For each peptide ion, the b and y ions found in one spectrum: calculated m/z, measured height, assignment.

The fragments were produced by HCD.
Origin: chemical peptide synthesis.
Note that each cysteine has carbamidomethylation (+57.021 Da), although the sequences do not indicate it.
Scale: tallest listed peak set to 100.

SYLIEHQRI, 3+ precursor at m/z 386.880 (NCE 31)
{132.10, 7} y_1;{251.10, 8} b_2;{277.16, 29} y_4++
{288.20, 8} y_2;{341.69, 15} y_5++;{398.23, 23} y_6++
{416.26, 36} y_3;{454.77, 11} y_7++;{536.30, 4} y_8++
{553.32, 54} y_4;{682.36, 100} y_5;{795.45, 32} y_6

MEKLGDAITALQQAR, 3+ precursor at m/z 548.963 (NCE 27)
{175.12, 7} y_1;{246.16, 12} y_2;{251.64, 7} b_4++
{251.64, 7} y_4++;{261.09, 8} b_2;{308.18, 15} y_5++
{343.70, 5} y_6++;{373.18, 10} b_7++;{374.21, 29} y_3
{389.19, 3} b_3;{394.22, 19} y_7++;{429.72, 4} b_8++
{480.25, 19} b_9++;{502.27, 100} b_4;{502.27, 100} y_4
{515.77, 8} b_10++;{559.29, 2} b_5;{615.36, 83} y_5
{674.32, 8} b_6;{686.39, 70} y_6;{692.90, 6} y_13++
{700.37, 1} b_13++;{745.35, 59} b_7;{757.42, 7} y_14++
{787.44, 99} y_7;{858.44, 29} b_8;{959.49, 8} b_9
{1030.52, 18} b_10;{1143.61, 3} b_11;{1143.61, 3} y_11

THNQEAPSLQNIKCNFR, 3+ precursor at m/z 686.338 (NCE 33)
{175.12, 8} y_1;{239.11, 100} b_2;{305.63, 1} b_5++
{322.19, 5} y_2;{341.15, 1} b_6++;{353.16, 18} b_3
{362.68, 7} y_5++;{389.68, 2} b_7++;{419.22, 4} y_6++
{433.19, 2} b_8++;{436.23, 7} y_3;{476.25, 6} y_7++
{481.22, 9} b_4;{489.74, 1} b_9++;{540.27, 11} y_8++
{553.76, 2} b_10++;{596.26, 39} y_4;{596.82, 8} y_9++
{610.26, 14} b_5;{610.79, 2} b_11++;{640.33, 6} y_10++
{667.33, 1} b_12++;{681.30, 33} b_6;{688.86, 57} y_11++
{724.36, 77} y_5;{788.90, 9} y_13++;{837.44, 20} y_6
{852.93, 9} y_14++;{865.38, 10} b_8;{868.41, 1} b_15++
{909.95, 29} y_15++;{951.48, 35} y_7;{978.46, 8} b_9
{978.48, 8} y_16++;{1079.54, 22} y_8;{1106.52, 3} b_10
{1192.63, 4} y_9;{1220.57, 3} b_11;{1279.66, 6} y_10
{1376.71, 27} y_11;{1447.75, 6} y_12;{1576.79, 3} y_13

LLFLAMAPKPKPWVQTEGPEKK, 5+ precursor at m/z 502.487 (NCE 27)
{147.11, 9} y_1;{227.18, 22} b_2;{251.16, 4} y_4++
{279.67, 5} y_5++;{558.32, 7} y_5;{583.66, 10} y_15+++
{607.34, 8} y_16+++;{649.84, 5} y_11++;{651.02, 21} y_17+++
{651.03, 21} b_17+++;{674.70, 100} y_18+++;{687.37, 4} y_6
{712.39, 41} y_19+++;{761.42, 10} y_20+++;{762.41, 12} y_13++
{788.41, 5} y_7;{874.99, 12} y_15++

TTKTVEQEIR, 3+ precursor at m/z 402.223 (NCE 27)
{175.12, 32} y_1;{203.10, 18} b_2;{266.16, 1} b_5++
{273.16, 5} y_4++;{288.20, 81} y_2;{330.68, 5} b_6++
{331.20, 12} b_3;{337.68, 1} y_5++;{394.71, 1} b_7++
{417.25, 83} y_3;{432.25, 11} b_4;{501.78, 51} y_8++
{531.31, 16} b_5;{545.30, 100} y_4;{552.31, 42} y_9++
{660.36, 12} b_6;{674.35, 35} y_5;{773.42, 20} y_6
{788.41, 1} b_7;{874.46, 49} y_7

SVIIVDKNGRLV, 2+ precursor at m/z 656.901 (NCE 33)
{118.09, 1} y_1;{187.11, 59} b_2;{300.19, 100} b_3
{343.72, 3} y_6++;{387.27, 2} y_3;{413.28, 28} b_4
{444.29, 9} y_4;{450.77, 20} y_8++;{507.31, 46} y_9++
{512.34, 4} b_5;{541.82, 8} b_10++;{558.34, 24} y_5
{563.85, 62} y_10++;{598.36, 4} b_11++;{613.39, 4} y_11++
{686.43, 43} y_6;{801.46, 78} y_7;{900.53, 100} y_8
{1013.61, 68} y_9;{1126.69, 25} y_10

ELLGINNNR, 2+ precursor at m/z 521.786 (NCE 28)
{175.12, 2} y_1;{243.13, 34} b_2;{289.16, 2} y_2
{315.67, 3} y_5++;{344.18, 1} y_6++;{356.22, 2} b_3
{400.72, 22} y_7++;{403.20, 8} y_3;{413.24, 4} b_4
{457.26, 1} y_8++;{517.25, 60} y_4;{526.32, 1} b_5
{630.33, 18} y_5;{687.35, 100} y_6;{800.44, 53} y_7
{913.52, 1} y_8